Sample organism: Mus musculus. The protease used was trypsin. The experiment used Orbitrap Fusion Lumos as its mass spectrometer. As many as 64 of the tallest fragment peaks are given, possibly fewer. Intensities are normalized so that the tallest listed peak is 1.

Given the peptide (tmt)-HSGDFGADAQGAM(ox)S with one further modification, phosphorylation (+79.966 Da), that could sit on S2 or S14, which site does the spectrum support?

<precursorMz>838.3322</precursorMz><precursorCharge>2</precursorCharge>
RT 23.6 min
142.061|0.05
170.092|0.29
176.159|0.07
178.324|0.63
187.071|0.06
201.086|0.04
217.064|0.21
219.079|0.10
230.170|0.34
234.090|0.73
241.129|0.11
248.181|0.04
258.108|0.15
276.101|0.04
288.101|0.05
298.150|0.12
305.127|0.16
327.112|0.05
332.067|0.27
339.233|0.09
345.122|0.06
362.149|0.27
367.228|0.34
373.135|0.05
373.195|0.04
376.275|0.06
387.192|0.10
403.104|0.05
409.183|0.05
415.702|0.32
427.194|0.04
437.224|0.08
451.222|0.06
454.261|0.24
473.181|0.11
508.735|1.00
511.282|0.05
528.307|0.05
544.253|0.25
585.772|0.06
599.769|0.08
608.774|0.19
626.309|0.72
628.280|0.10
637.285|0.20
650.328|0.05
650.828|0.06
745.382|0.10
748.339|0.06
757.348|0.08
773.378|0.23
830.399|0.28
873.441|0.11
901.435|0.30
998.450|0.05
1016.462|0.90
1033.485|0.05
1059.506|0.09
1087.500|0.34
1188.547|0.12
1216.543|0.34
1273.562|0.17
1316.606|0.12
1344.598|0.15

Supporting ion data: b8 2+ at 508.735, b4 at 626.309 and b8 at 1016.462. Fit: S14, not S2. S14 bears the modification, and the peptide is (tmt)-HSGDFGADAQGAM(ox)S(ph).

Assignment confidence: very high
Ion assignments:
367.23	b1
454.26	b2
511.28	b3
626.31	b4
773.38	b5
830.40	b6
901.44	b7
451.22	b7 2+
1016.46	b8
508.74	b8 2+
1087.50	b9
544.25	b9 2+
998.45	b8-H2O
599.77	b10-NH3 2+
628.28	b11-NH3 2+
339.23	a1
745.38	a5
873.44	a7
1059.51	a9
187.07	int(AD)
219.08	int(AM(ox))
258.11	int(ADA)
276.10	int(GAM(ox))
230.17	intact tag